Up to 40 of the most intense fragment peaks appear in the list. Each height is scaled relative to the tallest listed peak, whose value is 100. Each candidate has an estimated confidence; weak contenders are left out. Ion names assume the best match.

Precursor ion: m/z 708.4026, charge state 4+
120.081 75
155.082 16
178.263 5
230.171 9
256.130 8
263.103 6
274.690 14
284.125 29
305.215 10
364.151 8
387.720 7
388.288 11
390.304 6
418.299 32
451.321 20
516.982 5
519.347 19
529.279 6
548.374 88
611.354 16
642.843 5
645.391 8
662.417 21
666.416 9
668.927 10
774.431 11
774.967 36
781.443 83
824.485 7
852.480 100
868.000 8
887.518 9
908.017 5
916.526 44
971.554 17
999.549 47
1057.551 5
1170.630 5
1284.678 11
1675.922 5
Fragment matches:
451.321	y1
548.374	y2
274.690	y2++
662.417	y3
668.927	y6++
774.967	y8++
516.982	y8+++
868.000	y10++
916.526	y11++
611.354	y11+++
418.299	b1
519.347	b2
666.416	b3
781.443	b4
852.480	b5
999.549	b6
645.391	y3-NH3
887.518	y5-NH3
908.017	y11-NH3++
390.304	a1
824.485	a5
971.554	a6
155.082	internal PG
263.103	internal FD
284.125	internal PGE
364.151	internal TFD
774.431	internal EPDK[TMTpro]
120.081	imm. F
305.215	intact tag
Rank 1: [TMTpro]-ITFDAFPGEPDK[TMTpro]ELNPK[TMTpro]
Reliability: 0.99
Mods: a TMTpro tag on the N-terminus, a TMTpro tag on K12 and a TMTpro tag on K17
Share of listed intensity explained: 91%
Cleavages seen: 12 of 16
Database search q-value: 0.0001
Taxon: Mus musculus
Observed mass: 2829.581 Da
Order not shown by the fragments: G8-E9, P10-D11, K12-L14

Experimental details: Source species: Mus musculus. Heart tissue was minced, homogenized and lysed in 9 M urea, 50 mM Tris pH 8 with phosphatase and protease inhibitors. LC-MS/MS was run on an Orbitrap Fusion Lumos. Experimental condition: material: heart. Peptides were generated by digestion with trypsin. Instrument and fragmentation method: Orbitrap Fusion Lumos, HCD.